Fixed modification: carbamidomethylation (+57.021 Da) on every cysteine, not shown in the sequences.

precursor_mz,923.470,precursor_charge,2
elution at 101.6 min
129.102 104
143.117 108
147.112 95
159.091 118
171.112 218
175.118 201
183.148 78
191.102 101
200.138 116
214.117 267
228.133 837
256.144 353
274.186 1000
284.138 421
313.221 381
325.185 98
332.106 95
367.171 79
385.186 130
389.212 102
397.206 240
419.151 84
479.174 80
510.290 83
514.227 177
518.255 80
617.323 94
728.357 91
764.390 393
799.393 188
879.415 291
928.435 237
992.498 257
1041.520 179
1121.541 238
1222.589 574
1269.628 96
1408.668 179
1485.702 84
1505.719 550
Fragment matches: y1 (175.118), y2 (274.186), y3 (389.212), y4 (518.255), y5 (617.323), y6 (764.390), y7 (879.415), y8 (992.498), y9 (1121.541), y10 (1222.589), y11 (1408.668), y12 (1505.719), b2 (171.112), b3 (228.133), a2 (143.117), a3 (200.138), int. PW-CO (256.144), int. PW (284.138), int. GGLP (325.185), int. PWT (385.186), int. PWTE (514.227), imm(W) (159.091)
Match: IGGLPWTEIDFVEDVR
Posterior probability: 0.99
Elemental formula: C85H128N20O26 | Theoretical neutral mass: 1844.9309 Da | Matched intensity: 72% | Bonds covered: 14 of 15 | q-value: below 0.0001 | Protein: Putative Sugar nucleotidyltransferase (NITMOv2_0604, A0A0K2G7Y4) | Location: 214-229 | Species: Nitrospira moscoviensis | Observed mass: 1844.925 Da | Stretches of unproven order: I1-G2

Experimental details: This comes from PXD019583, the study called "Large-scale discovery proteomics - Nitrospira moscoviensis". The sample derives from Nitrospira moscoviensis. Conditions of this sample: run type: fraction series; strain: M-1; genome: NZ_CP011801.1; material: cells; medium: NOB mineral salts medium with nitrite; setting: membrane bioreactor, steady state; extract: soluble protein fraction, high pH reversed-phase fractionated; fraction: high pH fraction 6. Proteins were cut into peptides with trypsin. Which instrument? Q Exactive.